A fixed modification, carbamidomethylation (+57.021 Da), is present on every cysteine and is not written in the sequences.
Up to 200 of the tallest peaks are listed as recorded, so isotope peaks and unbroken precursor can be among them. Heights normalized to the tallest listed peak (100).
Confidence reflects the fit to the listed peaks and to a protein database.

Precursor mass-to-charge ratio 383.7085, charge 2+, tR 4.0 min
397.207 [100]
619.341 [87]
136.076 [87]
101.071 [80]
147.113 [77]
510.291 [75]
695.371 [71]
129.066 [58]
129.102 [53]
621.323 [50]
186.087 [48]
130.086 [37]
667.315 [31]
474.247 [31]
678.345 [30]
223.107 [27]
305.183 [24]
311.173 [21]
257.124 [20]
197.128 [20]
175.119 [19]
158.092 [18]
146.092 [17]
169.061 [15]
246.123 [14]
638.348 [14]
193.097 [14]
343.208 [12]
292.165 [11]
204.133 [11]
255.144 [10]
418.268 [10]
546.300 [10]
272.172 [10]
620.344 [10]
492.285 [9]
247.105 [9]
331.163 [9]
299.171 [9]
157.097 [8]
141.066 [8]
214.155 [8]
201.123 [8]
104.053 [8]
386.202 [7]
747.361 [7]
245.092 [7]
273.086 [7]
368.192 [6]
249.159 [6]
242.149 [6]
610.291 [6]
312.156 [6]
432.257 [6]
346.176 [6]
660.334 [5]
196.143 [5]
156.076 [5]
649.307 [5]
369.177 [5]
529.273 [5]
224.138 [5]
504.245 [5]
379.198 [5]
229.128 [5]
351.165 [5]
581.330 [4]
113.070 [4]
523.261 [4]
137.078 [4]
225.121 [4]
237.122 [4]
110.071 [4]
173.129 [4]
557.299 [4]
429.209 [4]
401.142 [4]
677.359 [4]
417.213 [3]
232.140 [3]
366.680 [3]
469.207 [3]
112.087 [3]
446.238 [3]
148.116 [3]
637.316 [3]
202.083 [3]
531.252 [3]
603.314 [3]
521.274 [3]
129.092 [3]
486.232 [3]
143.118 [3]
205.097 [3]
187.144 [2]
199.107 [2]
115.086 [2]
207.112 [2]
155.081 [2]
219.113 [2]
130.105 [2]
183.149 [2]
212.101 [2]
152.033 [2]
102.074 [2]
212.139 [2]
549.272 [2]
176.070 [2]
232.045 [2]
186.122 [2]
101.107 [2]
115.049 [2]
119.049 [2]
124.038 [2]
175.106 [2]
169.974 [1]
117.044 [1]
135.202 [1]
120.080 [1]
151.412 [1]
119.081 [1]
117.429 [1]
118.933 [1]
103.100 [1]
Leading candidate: AGQLSYK
ID confidence: high
Molecular formula: C34H55N9O11
Calculated monoisotopic mass: 765.4021 Da
Bond coverage: 5 of 6
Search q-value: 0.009
Residues the ladder does not order: S5-Y6
Annotated peaks: 101.07 (a2) | 101.11 (imm(K)) | 102.07 (a2 isotope) | 129.07 (b2) | 129.10 (y1-H2O) | 130.09 (y1-NH3) | 130.11 (y1-H2O isotope) | 136.08 (imm(Y)) | 137.08 (imm(Y) isotope) | 147.11 (y1) | 148.12 (y1 isotope) | 158.09 (int. GQ-CO) | 173.13 (int. LS-CO) | 186.09 (int. GQ) | 201.12 (int. LS) | 214.16 (int. QL-CO) | 229.13 (a3) | 242.15 (int. QL) | 257.12 (b3) | 292.17 (y2-H2O) | 299.17 (int. GQL) | 379.20 (y3-H2O) | 386.20 (int. GQLS) | 397.21 (y3) | 492.29 (y4-H2O) | 510.29 (y4) | 621.32 (y5-NH3) | 638.35 (y5) | 677.36 (y6-H2O) | 678.35 (y6-NH3) | 695.37 (y6)

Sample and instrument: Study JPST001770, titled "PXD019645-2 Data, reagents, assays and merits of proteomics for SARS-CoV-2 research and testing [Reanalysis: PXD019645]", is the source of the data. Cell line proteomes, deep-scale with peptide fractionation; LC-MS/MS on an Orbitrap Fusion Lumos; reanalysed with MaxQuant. For digestion, trypsin was used. Data acquired on Orbitrap Fusion Lumos.